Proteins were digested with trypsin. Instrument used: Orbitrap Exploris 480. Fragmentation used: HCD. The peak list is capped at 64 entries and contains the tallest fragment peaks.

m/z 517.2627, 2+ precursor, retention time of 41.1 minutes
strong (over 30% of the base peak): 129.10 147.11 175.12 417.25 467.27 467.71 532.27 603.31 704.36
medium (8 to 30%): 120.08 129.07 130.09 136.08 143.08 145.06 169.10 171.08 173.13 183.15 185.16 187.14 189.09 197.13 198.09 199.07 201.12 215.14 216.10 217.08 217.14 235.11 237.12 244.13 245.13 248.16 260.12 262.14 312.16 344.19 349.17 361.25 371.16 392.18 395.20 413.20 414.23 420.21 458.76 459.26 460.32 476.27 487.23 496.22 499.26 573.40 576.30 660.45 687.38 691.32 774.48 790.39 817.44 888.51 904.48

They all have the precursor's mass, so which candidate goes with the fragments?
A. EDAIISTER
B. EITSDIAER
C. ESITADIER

C, i.e. ESITADIER.

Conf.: 99%
Fragment ions: 175.12 is y1 | 417.25 is y3 | 532.27 is y4 | 603.31 is y5 | 704.36 is y6 | 817.44 is y7 | 904.48 is y8 | 217.08 is b2 | 199.07 is b2-H2O | 312.16 is b3-H2O | 413.20 is b4-H2O | 189.09 is a2